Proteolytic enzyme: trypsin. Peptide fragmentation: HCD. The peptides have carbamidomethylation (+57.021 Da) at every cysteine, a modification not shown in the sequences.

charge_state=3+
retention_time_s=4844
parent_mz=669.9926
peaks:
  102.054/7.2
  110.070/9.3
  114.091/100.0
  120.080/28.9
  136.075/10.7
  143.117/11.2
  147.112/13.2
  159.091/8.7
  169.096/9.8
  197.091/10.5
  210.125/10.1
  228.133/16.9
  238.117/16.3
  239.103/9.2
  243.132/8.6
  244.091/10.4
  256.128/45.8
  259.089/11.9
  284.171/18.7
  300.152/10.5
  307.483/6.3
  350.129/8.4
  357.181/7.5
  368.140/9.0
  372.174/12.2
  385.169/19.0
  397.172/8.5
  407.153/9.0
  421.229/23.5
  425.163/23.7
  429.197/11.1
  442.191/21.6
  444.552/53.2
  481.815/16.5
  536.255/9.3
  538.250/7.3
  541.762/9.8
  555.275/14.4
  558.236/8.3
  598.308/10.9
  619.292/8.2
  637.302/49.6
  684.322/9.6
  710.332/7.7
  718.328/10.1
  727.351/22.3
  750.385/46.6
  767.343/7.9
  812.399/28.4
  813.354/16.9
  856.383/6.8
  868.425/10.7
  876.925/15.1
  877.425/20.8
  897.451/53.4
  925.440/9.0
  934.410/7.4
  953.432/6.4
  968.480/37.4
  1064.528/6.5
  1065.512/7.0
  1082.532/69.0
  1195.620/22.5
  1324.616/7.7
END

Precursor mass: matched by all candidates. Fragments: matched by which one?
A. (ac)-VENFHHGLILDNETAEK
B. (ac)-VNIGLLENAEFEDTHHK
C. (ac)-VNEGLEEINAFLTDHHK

(ac)-VNEGLEEINAFLTDHHK, option C.

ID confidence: 99%
Marked peaks: y1 147.112, y2 284.171, y3 421.229, y4 536.255, y5 637.302, y6 750.385, y7 897.451, y8 968.480, y9 1082.532, y9^2 541.762, y10 1195.620, y10^2 598.308, y12^2 727.351, y14^2 812.399, y15^2 876.925, b2 256.128, b3 385.169, b4 442.191, b5 555.275, b6 684.322, b7 813.354, y5-H2O 619.292, y9-H2O 1064.528, y9-NH3 1065.512, y15-NH3^2 868.425, y16-NH3^2 925.440, b2-H2O 238.117, b2-NH3 239.103, b3-NH3 368.140, b4-NH3 425.163, b5-NH3 538.250, a1 114.091, a2 228.133, internal LE 243.132, internal NE 244.091, internal EE 259.089, internal EGL 300.152, internal LEE 372.174, internal EGLE 429.197, E immonium 102.054, H immonium 110.070, F immonium 120.080, y15^2 iso1 877.425